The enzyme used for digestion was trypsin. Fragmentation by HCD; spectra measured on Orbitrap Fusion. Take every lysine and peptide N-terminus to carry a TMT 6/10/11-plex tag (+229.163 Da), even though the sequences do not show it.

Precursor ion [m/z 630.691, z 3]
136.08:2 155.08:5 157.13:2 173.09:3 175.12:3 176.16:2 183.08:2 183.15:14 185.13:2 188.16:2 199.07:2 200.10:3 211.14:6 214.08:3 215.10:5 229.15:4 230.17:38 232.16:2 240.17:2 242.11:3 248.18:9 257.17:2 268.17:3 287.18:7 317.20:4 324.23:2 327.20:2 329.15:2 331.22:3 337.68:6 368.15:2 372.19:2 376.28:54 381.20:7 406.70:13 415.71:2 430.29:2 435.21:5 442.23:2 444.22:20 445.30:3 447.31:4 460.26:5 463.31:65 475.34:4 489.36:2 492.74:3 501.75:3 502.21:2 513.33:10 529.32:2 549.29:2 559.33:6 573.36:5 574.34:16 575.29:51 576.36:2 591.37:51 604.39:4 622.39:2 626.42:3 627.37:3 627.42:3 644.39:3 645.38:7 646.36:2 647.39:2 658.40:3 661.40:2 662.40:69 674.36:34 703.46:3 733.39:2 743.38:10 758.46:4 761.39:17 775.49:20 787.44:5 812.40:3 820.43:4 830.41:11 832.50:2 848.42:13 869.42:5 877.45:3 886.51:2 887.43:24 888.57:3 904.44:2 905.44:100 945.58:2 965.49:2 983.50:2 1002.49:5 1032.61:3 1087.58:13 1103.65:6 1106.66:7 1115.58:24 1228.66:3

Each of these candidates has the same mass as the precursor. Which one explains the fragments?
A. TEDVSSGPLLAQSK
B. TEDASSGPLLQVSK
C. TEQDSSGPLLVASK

Answer: A

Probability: 0.99
Peaks accounted for:
- y1+, 376.28
- y2+, 463.31
- y2++, 232.16
- y3+, 591.37
- y4+, 662.40
- y5+, 775.49
- y6+, 888.57
- y11++, 658.40
- b1+, 331.22
- b2+, 460.26
- b3+, 575.29
- b4+, 674.36
- b5+, 761.39
- b6+, 848.42
- b7+, 905.44
- b8+, 1002.49
- b9+, 1115.58
- b10+, 1228.66
- y2-H2O+, 445.30
- y3-H2O+, 573.36
- y3-NH3+, 574.34
- y3-H2O++, 287.18
- y4-H2O+, 644.39
- y4-NH3+, 645.38
- y5-NH3+, 758.46
- b5-H2O+, 743.38
- b6-H2O+, 830.41
- b7-H2O+, 887.43
- a4+, 646.36
- a5+, 733.39
- a6+, 820.43
- a7+, 877.45
- a9+, 1087.58
- internal GP, 155.08
- internal LA-CO, 157.13
- internal PL-CO, 183.15
- internal LA, 185.13
- internal AQ, 200.10
- internal PL, 211.14
- internal DV, 215.10
- internal SGP, 242.11
- internal GPL, 268.17
- internal PLL, 324.23
- internal SSGP, 329.15
- cleaved tag, 230.17